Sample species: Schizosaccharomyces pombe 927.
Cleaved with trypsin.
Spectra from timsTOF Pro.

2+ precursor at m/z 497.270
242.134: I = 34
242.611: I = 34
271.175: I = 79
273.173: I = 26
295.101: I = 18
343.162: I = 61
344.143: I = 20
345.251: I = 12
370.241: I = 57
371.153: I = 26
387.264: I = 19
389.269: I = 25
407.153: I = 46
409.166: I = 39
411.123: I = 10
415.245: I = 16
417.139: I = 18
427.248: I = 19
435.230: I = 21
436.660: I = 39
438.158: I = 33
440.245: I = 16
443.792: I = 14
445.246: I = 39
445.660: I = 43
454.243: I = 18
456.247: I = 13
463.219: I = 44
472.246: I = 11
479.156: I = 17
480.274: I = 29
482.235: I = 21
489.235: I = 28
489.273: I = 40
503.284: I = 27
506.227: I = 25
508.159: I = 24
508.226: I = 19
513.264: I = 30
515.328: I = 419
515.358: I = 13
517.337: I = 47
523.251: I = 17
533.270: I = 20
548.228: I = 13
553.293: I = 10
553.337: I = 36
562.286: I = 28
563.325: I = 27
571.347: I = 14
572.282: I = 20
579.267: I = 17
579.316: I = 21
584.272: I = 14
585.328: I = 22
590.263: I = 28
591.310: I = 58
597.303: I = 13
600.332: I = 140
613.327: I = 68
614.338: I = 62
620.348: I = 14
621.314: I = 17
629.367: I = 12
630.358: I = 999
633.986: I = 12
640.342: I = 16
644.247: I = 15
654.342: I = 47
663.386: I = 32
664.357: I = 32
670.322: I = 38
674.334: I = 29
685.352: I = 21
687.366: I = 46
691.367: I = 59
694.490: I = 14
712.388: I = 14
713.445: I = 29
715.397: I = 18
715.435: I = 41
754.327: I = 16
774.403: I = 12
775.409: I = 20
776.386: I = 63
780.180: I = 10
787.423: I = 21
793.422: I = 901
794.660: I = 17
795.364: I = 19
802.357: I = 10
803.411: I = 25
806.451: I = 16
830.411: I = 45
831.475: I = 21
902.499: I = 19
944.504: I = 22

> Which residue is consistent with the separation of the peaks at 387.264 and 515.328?
It works out to 128.064, which fits glutamine (Q) (residue mass 128.059).

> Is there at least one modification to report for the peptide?
No modification to report.

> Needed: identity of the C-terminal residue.
R (arginine).

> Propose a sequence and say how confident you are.
SLYDQVIR [fairly high]

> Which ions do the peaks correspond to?
271.18 → y2-NH3
343.16 → int. DQV
370.24 → y3-NH3
387.26 → y3
407.15 → int. YDQ
445.25 → y7-NH3++
456.25 → int. DQVI
506.23 → int. YDQV
515.33 → y4
613.33 → y5-NH3
630.36 → y5
775.41 → y6-H2O
776.39 → y6-NH3
793.42 → y6

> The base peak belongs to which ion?
Ion: y5. m/z: 630.358. Corresponds to the last 5 residues (DQVIR), charge 1+.

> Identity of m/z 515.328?
Identity of m/z 515.328: y4 - the last 4 residues (QVIR), charge 1+.

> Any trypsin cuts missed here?
There are none.